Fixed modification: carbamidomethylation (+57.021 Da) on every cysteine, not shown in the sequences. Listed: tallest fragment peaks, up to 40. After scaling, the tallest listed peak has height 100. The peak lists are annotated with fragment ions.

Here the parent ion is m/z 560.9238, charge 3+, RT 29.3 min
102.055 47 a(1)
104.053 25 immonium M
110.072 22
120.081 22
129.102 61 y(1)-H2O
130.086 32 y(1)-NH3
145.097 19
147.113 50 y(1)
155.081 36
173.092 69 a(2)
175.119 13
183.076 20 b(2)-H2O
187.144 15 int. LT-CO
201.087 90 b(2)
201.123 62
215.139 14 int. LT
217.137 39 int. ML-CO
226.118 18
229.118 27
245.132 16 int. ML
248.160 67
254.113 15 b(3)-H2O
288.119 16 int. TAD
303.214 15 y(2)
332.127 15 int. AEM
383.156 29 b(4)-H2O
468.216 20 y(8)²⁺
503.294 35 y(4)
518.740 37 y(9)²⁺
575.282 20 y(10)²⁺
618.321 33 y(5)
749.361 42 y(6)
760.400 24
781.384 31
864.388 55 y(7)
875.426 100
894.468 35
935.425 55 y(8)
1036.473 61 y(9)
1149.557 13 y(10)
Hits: {"EAAEMLTADMDAERK": "very strong"}
Modified residues: none
Molecular formula: C67H113N19O27S2
Calculated monoisotopic mass: 1679.7495 Da
Precursor error: +0.1 ppm
Intensity explained: 66%
Probable second peptide in the scan: DLLFRDDTK (2+, m/z 561.79): b(2) 229.118; y(2) 248.160; b(6) 760.400; y(6) 781.384; b(7) 875.426; y(7) 894.468

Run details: Digestion protease: trypsin. Tandem mass spectra were obtained on Q Exactive HF-X.